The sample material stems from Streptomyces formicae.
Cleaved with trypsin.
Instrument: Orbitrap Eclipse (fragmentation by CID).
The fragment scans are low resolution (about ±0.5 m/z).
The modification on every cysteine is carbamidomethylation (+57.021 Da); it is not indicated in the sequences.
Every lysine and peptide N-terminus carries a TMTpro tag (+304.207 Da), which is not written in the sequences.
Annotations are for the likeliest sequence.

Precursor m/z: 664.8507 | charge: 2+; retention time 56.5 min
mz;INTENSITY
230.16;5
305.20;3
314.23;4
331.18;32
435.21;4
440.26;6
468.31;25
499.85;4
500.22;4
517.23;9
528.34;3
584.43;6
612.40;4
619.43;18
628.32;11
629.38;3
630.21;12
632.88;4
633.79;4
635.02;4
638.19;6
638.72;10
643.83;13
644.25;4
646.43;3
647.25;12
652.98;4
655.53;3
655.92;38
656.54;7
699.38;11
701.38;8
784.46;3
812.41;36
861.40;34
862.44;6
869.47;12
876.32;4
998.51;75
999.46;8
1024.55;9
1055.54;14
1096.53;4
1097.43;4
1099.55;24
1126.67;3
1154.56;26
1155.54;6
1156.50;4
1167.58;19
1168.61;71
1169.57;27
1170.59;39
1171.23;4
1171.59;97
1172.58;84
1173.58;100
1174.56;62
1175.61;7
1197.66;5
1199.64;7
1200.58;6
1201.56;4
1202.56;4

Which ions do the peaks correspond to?
b6	998.51
prec-H2O²⁺	655.92
b4	812.41
y8	861.40
y3	331.18
b8	1154.56
b1	468.31
b7	1055.54
y6	630.21
b5	869.47
b2	628.32
b3	699.38
y5	517.23
y7	701.38
b6 isotope	999.46
b8 isotope	1155.54
a1	440.26
y8 isotope	862.44
y6-H2O	612.40
y5-NH3	500.22
y3-NH3	314.23
a8	1126.67
b2 isotope	629.38
a4	784.46

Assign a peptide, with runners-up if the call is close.
YCALGEGVR [confident]

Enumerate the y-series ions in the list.
y3, y5, y6, y7 and y8.

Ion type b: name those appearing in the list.
b1, b2, b3, b4, b5, b6, b7 and b8.